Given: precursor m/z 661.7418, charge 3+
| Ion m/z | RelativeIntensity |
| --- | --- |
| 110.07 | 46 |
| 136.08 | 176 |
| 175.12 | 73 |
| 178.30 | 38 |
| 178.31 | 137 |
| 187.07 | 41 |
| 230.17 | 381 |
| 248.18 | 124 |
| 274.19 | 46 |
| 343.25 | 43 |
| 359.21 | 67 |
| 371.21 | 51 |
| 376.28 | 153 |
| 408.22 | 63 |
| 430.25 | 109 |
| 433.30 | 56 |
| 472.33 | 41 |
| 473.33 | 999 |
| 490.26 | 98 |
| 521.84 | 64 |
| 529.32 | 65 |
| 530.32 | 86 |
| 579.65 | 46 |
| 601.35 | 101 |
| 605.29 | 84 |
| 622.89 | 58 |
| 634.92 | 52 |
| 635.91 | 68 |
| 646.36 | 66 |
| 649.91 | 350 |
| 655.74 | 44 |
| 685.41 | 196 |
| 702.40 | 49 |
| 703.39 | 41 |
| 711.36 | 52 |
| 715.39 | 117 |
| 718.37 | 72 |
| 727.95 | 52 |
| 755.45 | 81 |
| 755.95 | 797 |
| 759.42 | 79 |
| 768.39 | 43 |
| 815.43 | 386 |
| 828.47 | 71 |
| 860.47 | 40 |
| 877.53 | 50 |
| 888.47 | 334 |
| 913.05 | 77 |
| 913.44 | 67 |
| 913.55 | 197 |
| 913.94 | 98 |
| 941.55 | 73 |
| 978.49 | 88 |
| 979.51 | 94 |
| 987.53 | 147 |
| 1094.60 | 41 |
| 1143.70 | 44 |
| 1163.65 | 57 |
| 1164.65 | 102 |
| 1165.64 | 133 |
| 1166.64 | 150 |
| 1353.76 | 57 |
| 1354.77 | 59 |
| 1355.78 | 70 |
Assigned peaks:
376.28: y1
473.33: y2
685.41: y4
521.84: y5++
634.92: y7++
727.95: y9++
359.21: b1
430.25: b2
529.32: b3
715.39: b5
828.47: b6
941.55: b7
649.91: b8++
755.95: b10++
655.74: precursor-H2O+++
187.07: int. GE
230.17: whole tag
Interpretation: [TMT6plex]-EAVGEILK[TMT6plex]PDPK[TMT6plex], 0.99
PTMs: a TMT 6/10/11-plex tag on the N-terminus, a TMT 6/10/11-plex tag on K8 and a TMT 6/10/11-plex tag on K12 | Calculated monoisotopic mass: 1982.2021 Da | Precursor error: +0.8 ppm | Intensity explained: 46% | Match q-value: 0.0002 | Neutral mass: 1982.204 Da

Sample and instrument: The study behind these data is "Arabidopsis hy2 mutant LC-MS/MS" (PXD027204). Source organism: Arabidopsis thaliana. Recorded for this sample: strain: Col-4; material: seedlings; genotype: wild type; medium: half-strength Murashige and Skoog, 1% sucrose, agar; fraction: 5. Proteins were proteolysed with trypsin. MS2 spectra: HCD, acquired on Orbitrap Fusion Lumos.